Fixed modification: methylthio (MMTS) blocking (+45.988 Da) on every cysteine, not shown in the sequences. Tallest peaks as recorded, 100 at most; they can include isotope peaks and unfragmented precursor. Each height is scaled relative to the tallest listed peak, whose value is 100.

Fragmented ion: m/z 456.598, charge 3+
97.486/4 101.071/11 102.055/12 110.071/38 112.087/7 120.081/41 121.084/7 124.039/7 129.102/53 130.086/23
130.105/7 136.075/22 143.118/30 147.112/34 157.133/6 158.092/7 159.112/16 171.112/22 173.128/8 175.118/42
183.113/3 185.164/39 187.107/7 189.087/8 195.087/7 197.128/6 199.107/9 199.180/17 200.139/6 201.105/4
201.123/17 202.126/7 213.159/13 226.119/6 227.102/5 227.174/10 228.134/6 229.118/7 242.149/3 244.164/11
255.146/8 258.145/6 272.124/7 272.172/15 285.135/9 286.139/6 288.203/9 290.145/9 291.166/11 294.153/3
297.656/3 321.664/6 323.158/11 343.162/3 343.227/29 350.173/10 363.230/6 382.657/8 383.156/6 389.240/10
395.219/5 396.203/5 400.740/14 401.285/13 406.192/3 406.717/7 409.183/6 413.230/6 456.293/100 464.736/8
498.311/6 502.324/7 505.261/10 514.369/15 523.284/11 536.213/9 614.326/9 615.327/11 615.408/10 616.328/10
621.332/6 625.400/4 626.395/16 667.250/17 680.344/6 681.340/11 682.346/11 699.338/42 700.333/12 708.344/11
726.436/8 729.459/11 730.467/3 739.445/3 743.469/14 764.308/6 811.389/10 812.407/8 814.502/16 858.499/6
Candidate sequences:
1) KFHPESQLLLR (0.99)
Calculated monoisotopic mass: 1366.7721 Da
Bond coverage: 7 of 10
Residues the ladder does not order: K1-H3, S6-Q7
Fragment matches: 101.071 is Q immonium, 102.055 is E immonium, 110.071 is H immonium, 112.087 is R-NH3 immonium, 120.081 is F immonium, 121.084 is F immonium M+1, 158.092 is y1-NH3, 175.118 is y1, 288.203 is y2, 395.219 is b3-H2O, 396.203 is b3-NH3, 401.285 is y3, 413.230 is b3, 514.369 is y4, 625.400 is y5-NH3, 708.344 is b6-H2O, 729.459 is y6, 730.467 is y6 M+1, 858.499 is y7

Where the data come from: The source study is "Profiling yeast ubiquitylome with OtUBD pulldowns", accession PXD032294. The sample is from Saccharomyces cerevisiae. Sample conditions: material: whole cell lysate, affinity pulldown eluate; medium: YPD; time: mid-exponential phase. The proteins were cleaved with trypsin. Mass spectrometer: Q Exactive.